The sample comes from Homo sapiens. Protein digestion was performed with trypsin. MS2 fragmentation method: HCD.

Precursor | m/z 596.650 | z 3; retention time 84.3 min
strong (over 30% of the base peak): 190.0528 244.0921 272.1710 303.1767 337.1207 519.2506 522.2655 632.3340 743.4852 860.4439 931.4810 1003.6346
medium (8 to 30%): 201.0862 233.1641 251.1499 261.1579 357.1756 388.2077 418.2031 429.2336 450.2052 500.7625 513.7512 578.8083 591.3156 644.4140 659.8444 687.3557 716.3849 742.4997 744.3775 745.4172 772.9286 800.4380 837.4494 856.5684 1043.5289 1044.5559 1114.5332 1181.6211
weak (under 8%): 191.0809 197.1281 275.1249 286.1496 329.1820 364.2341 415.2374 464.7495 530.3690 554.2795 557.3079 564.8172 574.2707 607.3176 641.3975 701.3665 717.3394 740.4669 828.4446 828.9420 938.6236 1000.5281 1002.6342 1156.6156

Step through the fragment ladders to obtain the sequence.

Since the precursor at m/z 596.650 has charge 3+, its neutral mass is 1786.928 Da.

Stepping through the y ions from the C-terminus, beginning from water plus a proton (19.018):
y2 303.1767: +284.1589 = perhaps Q + R (order unknown)
y3 418.2031: +115.0264 = D
y4 519.2506: +101.0475 = T
y5 632.3340: +113.0834 = L/I
y6 745.4172: +113.0832 = L/I
y7 860.4439: +115.0267 = D
y8 931.4810: +71.0371 = A
y9 1044.5559: +113.0749 = L/I
y10 1181.6211: +137.0652 = H
Step from the last y ion to MH+: 606.31 = unidentified residues

Reading from the N-terminal end, the b series starts at a proton (1.007):
b2 244.0921: +243.0848 = perhaps D + Q, or E + N, or G + W (order unknown)
b3 357.1756: +113.0835 = L/I
b5 607.3176: +250.1420 = perhaps H + L/I (order unknown)
b6 744.3775: +137.0599 = H
b 1043.5289: +299.1514 = perhaps L/I + W (order unknown)
b 1156.6156: +113.0867 = L/I

From these steps alone: {243.0848}L{250.1420}HLADLLTD{284.1589}. I and L are not distinguished.

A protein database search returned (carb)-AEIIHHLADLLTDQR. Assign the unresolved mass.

(carb)-AE accounts for the 243.0848 gap (calc. 243.086).
IH accounts for the 250.1420 gap (calc. 250.143).
QR accounts for the 284.1589 gap (calc. 284.160).
Its calculated mass is 1786.933 Da, and the precursor gives 1786.928.

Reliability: 0.99
Fragment assignments: y2 (303.1767) | y3 (418.2031) | y4 (519.2506) | y5 (632.3340) | y6 (745.4172) | y7 (860.4439) | y8 (931.4810) | y9 (1044.5559) | y10 (1181.6211) | y10++ (591.3156) | y11++ (659.8444) | y12++ (716.3849) | y13++ (772.9286) | y14++ (837.4494) | b2 (244.0921) | b3 (357.1756) | b5 (607.3176) | b6 (744.3775) | b7++ (429.2336) | b8++ (464.7495) | b9 (1043.5289) | b9++ (522.2655) | b10 (1156.6156) | b10++ (578.8083) | y2-NH3 (286.1496) | y14-H2O++ (828.4446) | y14-NH3++ (828.9420) | a3 (329.1820) | int(IH) (251.1499) | int(HH) (275.1249) | int(IIH) (364.2341) | int(IHH) (388.2077)